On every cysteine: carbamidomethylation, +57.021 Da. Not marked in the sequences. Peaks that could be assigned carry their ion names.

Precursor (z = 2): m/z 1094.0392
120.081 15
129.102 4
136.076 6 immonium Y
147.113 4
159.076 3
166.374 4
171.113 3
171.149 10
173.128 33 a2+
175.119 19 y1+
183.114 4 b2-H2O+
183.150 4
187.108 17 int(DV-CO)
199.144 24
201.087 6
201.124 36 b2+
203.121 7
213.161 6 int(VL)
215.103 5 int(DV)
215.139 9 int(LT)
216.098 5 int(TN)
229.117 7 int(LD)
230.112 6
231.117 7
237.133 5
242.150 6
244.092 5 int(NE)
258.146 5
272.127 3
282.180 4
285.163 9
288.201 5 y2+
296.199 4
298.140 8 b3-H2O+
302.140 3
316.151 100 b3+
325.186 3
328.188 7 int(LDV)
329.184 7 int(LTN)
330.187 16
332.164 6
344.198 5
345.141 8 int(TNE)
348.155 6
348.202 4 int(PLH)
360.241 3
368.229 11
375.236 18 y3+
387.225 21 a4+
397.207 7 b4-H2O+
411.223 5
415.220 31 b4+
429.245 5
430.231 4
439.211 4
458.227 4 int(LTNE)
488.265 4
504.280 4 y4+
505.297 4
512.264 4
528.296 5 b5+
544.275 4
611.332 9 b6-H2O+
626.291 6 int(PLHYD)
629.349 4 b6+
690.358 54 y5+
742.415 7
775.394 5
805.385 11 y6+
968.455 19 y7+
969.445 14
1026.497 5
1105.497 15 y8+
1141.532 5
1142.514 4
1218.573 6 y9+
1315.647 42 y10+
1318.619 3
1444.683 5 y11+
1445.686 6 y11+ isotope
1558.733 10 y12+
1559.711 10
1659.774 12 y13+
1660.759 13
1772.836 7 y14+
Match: SLDVLTNEPLHYDWESLR
Confidence in the match: 0.99
Modifications: none
Calculated mass: 2186.0644 Da
Mass error: -0.3 ppm
Backbone bonds with an ion: 16 of 17
Source protein: Ribonucleoside-diphosphate reductase (nrdA, B4EZ31)
Position in protein: 586-603
Measured neutral mass: 2186.064 Da

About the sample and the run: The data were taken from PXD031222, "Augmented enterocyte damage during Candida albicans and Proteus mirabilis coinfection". The study covers Candida albicans and Proteus mirabilis HI4320. Enzyme: trypsin. Instrument of acquisition: Q Exactive HF.